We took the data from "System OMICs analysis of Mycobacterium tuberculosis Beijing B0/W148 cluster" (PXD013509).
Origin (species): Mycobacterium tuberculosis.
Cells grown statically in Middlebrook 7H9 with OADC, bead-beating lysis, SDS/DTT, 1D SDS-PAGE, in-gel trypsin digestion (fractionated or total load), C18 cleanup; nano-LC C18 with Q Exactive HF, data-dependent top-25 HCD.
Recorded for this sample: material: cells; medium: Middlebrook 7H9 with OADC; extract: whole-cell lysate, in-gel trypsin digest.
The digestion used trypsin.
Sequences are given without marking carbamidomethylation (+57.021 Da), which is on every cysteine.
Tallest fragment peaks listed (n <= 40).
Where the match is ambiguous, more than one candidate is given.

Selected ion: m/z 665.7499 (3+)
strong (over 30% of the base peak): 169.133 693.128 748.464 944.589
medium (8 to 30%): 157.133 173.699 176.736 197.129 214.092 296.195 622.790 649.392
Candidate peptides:
1. IATGALVGLAALPVVFTLLR, probability 60%
2. something else, probability 40%
Annotated peaks: a2 at 157.133, PV-CO internal at 169.133, PV internal at 197.129, PVV internal at 296.195, y5 at 649.392, y6 at 748.464, y8 at 944.589